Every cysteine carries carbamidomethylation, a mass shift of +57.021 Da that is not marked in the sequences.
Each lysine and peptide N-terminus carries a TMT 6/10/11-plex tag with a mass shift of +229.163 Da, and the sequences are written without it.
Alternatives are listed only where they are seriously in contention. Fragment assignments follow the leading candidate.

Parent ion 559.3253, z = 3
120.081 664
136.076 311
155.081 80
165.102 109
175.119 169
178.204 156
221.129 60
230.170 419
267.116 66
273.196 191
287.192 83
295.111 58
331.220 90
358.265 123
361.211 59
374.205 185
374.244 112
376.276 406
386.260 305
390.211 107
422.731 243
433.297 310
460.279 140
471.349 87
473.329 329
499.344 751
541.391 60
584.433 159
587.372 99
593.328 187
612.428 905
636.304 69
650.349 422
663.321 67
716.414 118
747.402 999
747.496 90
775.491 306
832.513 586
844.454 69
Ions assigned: 376.28 -> y1 +K; 433.30 -> y2 +G; 593.33 -> y3 +C; 650.35 -> y4 +G; 747.40 -> y5 +P; 374.21 -> y5++; 844.45 -> y6 +P; 422.73 -> y6++; 287.19 -> b1 +G; 386.26 -> b2 +V; 499.34 -> b3 +L; 612.43 -> b4 +L; 775.49 -> b5 +Y; 832.51 -> b6 +G; 358.27 -> a2; 471.35 -> a3; 584.43 -> a4; 747.50 -> a5; 155.08 -> int GP; 136.08 -> imm. Y; 230.17 -> whole tag
Best match: GVLLYGPPGCGK
Reliability: high
PTMs: only the fixed ones
Molecular formula: C71[13C]8H128N16[15N]2O19S
Bonds covered: 11 of 11
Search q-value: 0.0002
Protein match: Outer mitochondrial transmembrane helix translocase (Atad1, Q9D5T0)
Location: 128-139
Protein's organism: Mus musculus
Measured neutral mass: 1674.954 Da
Residues whose order the peaks leave open: none

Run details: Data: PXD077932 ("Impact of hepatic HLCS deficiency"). Biological source: Mus musculus. Recorded for this sample: run type: fraction series; material: liver; genotype: Hlcs floxed; time: 24 h fasted; tmt mix: eGFP-injected control and iCre-injected Hlcs liver knockout; fraction: 12. The proteins were cleaved with trypsin. The fragmentation method was HCD, and the measurements were made on Orbitrap Fusion Lumos.